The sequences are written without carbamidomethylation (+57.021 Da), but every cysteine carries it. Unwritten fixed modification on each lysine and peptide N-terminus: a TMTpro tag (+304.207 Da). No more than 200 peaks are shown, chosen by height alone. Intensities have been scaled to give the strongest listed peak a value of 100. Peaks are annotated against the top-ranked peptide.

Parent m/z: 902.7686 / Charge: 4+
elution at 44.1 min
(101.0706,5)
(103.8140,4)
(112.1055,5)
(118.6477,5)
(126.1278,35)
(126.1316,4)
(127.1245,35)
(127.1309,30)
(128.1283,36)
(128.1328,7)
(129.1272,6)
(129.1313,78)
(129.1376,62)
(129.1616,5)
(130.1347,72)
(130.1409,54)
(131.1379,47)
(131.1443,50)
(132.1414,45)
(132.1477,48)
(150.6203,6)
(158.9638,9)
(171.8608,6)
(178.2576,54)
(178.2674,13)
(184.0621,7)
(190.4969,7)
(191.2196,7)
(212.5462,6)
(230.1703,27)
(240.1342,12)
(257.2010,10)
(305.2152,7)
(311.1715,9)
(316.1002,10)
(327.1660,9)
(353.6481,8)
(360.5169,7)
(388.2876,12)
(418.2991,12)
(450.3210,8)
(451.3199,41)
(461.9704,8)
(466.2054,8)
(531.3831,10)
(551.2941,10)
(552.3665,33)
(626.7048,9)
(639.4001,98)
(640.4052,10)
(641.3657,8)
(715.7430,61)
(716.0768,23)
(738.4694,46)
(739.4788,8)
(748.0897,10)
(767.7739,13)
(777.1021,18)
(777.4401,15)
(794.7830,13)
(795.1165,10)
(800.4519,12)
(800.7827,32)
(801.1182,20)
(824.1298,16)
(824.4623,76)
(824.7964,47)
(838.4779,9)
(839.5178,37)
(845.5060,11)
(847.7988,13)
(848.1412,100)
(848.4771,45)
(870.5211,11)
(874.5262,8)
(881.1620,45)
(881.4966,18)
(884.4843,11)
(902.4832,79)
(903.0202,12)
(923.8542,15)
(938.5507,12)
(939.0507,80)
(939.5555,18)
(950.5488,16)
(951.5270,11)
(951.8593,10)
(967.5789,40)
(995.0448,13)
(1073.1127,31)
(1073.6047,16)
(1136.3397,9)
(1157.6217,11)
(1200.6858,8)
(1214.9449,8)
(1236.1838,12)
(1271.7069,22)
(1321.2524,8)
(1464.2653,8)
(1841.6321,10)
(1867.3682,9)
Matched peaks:
m/z 451.32: y1 +K
m/z 552.37: y2 +T
m/z 639.40: y3 +S
m/z 738.47: y4 +V
m/z 839.52: y5 +T
m/z 967.58: y6 +Q
m/z 641.37: b6²⁺
m/z 939.05: b8²⁺ +YK
m/z 1073.11: b11²⁺ +PGN
m/z 715.74: b11³⁺
m/z 748.09: b12³⁺ +P
m/z 777.10: b13³⁺ +S
m/z 1200.69: b14²⁺ +A
m/z 800.78: b14³⁺
m/z 1236.18: b15²⁺ +A
m/z 824.46: b15³⁺
m/z 1271.71: b16²⁺ +A
m/z 848.14: b16³⁺
m/z 1321.25: b17²⁺ +V
m/z 881.16: b17³⁺
m/z 923.85: b18³⁺ +Q
m/z 950.55: y6-NH3
m/z 327.17: PSAA internal
m/z 101.07: Q immonium
m/z 305.22: tag ion
m/z 126.13: reporter
m/z 126.13: reporter
m/z 127.12: reporter
m/z 127.13: reporter
m/z 128.13: reporter
m/z 128.13: reporter
m/z 129.13: reporter
m/z 129.13: reporter
m/z 129.14: reporter
m/z 130.13: reporter
m/z 130.14: reporter
m/z 131.14: reporter
m/z 131.14: reporter
m/z 132.14: reporter
m/z 132.15: reporter
m/z 640.41: y3 13C
m/z 716.08: b11³⁺ 13C
m/z 739.48: y4 13C
m/z 777.44: b13³⁺ 13C
m/z 801.12: b14³⁺ 13C
m/z 824.80: b15³⁺ 13C
m/z 848.48: b16³⁺ 13C
m/z 881.50: b17³⁺ 13C
m/z 939.56: b8²⁺ 13C
Ranking:
1. EKTGQEYKPGNPSAAAVQTVSTK | 99%
Molecular formula: C134[13C]28H267N33[15N]8O49
Share of listed intensity explained: 73%
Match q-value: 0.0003
From protein: Bifunctional glutamate/proline--tRNA ligase (Eprs1, Q8CGC7)
Location: 793-815
Neutral mass: 3607.045 Da

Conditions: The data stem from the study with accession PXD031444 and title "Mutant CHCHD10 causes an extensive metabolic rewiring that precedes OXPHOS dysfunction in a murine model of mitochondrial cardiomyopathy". Sampled organism(s): Mus musculus. Sample details: material: heart. Enzyme: trypsin. Measured on Orbitrap Fusion Lumos (HCD).